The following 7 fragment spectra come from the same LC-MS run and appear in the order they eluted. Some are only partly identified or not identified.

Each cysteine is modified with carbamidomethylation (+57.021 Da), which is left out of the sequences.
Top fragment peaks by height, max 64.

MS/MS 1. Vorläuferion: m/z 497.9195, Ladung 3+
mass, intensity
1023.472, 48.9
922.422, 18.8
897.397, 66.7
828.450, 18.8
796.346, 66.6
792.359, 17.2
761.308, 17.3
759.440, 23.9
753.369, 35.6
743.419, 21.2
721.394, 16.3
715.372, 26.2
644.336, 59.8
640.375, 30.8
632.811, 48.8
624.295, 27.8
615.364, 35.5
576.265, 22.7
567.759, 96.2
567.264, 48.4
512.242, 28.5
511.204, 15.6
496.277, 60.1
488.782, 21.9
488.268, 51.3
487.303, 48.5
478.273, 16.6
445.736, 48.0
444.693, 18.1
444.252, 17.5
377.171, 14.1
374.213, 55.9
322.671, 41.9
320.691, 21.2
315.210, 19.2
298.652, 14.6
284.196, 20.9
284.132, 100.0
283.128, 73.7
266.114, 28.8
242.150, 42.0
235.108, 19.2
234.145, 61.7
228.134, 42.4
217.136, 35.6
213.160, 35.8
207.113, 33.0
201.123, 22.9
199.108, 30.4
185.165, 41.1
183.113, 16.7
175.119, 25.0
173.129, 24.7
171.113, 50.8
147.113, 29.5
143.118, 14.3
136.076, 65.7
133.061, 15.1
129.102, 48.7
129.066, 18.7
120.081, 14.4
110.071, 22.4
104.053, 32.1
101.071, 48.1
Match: AGVIQTSTEHSFSK, probability 99%
Mods: none
Peak annotations: 147.11 (y1) | 234.15 (y2) | 922.42 (y8) | 1023.47 (y9) | 512.24 (y9^2) | 576.27 (y10^2) | 632.81 (y11^2) | 129.07 (b2) | 228.13 (b3) | 129.10 (y1-H2O) | 567.26 (y10-H2O^2) | 567.76 (y10-NH3^2) | 624.30 (y11-NH3^2) | 101.07 (a2) | 110.07 (immonium H) | 120.08 (immonium F)

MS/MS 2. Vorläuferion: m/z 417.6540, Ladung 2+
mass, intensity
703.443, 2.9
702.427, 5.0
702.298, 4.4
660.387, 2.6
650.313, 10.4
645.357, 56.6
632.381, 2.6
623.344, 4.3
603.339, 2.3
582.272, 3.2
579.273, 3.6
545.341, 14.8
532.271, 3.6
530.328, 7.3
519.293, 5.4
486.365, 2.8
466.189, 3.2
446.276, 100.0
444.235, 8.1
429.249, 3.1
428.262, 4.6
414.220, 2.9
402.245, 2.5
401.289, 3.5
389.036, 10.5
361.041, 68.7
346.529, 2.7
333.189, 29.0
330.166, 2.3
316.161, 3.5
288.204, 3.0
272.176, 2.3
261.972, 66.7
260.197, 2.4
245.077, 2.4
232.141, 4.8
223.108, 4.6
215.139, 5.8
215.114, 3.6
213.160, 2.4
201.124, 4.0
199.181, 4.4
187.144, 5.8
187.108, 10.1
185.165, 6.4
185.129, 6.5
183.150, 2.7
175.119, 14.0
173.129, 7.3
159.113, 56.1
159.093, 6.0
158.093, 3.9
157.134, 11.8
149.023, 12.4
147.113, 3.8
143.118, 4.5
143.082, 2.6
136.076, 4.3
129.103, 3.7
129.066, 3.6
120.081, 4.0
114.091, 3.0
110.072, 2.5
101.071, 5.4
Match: unknown

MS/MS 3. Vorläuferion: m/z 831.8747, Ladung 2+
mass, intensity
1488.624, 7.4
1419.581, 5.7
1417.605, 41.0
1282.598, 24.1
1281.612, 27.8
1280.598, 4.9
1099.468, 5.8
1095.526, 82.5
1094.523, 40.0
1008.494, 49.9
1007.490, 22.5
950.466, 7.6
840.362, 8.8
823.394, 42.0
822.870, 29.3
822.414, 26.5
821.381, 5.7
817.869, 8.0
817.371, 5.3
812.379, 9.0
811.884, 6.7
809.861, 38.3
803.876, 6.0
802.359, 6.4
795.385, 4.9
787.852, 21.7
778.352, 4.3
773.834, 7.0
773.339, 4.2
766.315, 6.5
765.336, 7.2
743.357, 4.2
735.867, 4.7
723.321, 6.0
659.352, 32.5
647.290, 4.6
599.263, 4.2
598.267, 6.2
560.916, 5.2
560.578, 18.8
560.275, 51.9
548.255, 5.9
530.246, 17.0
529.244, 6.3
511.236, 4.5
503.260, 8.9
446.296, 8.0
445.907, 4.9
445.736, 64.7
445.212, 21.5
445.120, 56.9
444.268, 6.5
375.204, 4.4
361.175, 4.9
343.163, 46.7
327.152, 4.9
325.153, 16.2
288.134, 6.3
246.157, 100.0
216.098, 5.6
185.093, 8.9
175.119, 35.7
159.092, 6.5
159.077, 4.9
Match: unassigned

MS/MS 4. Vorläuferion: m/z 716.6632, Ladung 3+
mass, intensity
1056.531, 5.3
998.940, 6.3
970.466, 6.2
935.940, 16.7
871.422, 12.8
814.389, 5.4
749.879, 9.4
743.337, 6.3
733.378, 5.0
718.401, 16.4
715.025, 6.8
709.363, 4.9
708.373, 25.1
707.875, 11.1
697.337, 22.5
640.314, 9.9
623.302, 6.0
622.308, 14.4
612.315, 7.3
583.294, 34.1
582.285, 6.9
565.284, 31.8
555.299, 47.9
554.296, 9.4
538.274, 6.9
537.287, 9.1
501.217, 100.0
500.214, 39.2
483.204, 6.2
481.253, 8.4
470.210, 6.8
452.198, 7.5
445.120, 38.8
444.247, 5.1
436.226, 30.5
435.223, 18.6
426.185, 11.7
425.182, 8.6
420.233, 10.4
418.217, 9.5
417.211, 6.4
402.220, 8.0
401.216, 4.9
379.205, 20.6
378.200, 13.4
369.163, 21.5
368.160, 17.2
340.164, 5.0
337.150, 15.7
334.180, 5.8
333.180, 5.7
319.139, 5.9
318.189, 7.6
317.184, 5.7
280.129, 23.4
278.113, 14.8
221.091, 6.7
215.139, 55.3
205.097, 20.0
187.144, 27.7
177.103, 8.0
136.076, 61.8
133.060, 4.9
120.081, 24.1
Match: YNENEDDLVSHVDGSVISR, probability 90%
Mods: none
Peak annotations: 733.38 (y7) | 1056.53 (y10) | 749.88 (y14^2) | 814.39 (y15^2) | 871.42 (y16^2) | 935.94 (y17^2) | 278.11 (b2) | 136.08 (immonium Y)

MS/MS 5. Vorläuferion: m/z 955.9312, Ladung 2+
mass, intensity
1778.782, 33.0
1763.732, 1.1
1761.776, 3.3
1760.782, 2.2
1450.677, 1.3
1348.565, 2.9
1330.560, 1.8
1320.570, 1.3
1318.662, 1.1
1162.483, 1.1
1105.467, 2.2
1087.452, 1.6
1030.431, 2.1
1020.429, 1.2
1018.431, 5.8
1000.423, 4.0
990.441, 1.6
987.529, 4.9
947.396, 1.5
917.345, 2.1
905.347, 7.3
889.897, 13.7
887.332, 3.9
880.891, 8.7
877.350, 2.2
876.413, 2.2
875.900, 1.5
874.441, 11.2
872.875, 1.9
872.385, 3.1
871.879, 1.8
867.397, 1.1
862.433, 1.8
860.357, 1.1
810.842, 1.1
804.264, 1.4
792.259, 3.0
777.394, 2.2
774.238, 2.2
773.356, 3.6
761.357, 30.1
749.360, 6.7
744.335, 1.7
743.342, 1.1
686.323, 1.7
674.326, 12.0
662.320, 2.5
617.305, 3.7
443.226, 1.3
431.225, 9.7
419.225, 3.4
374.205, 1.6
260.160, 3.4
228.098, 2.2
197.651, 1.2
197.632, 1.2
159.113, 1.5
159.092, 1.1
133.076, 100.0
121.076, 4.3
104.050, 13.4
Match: unidentified

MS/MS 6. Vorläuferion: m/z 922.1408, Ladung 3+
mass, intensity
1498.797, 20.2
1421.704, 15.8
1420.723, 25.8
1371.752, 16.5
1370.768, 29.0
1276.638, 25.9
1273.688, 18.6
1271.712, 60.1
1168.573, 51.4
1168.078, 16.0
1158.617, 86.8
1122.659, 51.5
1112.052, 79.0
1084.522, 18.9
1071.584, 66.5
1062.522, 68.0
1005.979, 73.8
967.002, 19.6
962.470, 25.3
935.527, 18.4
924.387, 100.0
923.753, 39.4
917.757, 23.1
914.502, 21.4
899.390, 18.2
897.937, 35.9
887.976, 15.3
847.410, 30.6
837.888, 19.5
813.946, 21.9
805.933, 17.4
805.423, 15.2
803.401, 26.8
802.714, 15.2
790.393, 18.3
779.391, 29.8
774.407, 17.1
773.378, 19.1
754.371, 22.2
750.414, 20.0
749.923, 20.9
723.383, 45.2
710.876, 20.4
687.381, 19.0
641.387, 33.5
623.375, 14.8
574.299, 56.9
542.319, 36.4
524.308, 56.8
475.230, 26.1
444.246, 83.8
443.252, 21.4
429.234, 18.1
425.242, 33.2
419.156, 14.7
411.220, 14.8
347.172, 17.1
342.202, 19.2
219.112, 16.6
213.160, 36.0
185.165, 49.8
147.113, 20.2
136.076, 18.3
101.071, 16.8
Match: VIETVVISETGESPECVGAHLLPAEK, probability 99%
Mods: only the fixed ones
Peak annotations: 147.11 (y1) | 444.25 (y4) | 935.53 (y9) | 1420.72 (y13) | 710.88 (y13^2) | 754.37 (y14^2) | 847.41 (y16^2) | 897.94 (y17^2) | 962.47 (y18^2) | 1005.98 (y19^2) | 1062.52 (y20^2) | 1112.05 (y21^2) | 1276.64 (y24^2) | 213.16 (b2) | 342.20 (b3) | 443.25 (b4) | 542.32 (b5) | 641.39 (b6) | 1071.58 (b10) | 425.24 (b4-H2O) | 524.31 (b5-H2O) | 623.38 (b6-H2O) | 185.17 (a2) | 429.23 (internal ETVV)

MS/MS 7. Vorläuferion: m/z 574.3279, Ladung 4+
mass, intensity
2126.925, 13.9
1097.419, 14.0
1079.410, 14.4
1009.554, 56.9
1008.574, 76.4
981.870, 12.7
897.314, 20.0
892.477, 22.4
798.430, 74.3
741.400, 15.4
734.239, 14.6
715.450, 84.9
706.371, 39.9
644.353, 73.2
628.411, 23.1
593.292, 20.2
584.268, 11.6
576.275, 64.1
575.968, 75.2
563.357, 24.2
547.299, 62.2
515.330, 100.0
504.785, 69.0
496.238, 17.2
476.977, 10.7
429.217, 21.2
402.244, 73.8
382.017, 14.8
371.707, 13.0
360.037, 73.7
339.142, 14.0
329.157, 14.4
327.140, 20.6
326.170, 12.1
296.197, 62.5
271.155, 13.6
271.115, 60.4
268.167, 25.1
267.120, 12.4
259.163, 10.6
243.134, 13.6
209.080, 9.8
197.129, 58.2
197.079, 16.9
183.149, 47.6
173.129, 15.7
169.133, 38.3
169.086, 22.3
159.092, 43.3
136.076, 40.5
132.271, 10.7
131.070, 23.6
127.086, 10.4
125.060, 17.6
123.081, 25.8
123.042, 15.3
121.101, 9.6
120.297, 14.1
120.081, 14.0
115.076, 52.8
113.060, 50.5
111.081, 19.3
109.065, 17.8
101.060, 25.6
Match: VSPSPVDPIVPVVPIGPPPAGFR, probability 90%
Mods: none
Peak annotations: 547.30 (y5) | 644.35 (y6) | 741.40 (y7) | 798.43 (y8) | 1008.57 (y10) | 504.79 (y10^2) | 892.48 (b9) | 120.08 (immonium F)

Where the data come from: Sample: Rattus norvegicus. The sample: strain: Sprague-Dawley; material: primary hippocampal neurons; extract: streptavidin pull-down of biotinylated proteins. Digestion protease: trypsin. Frag. method: HCD.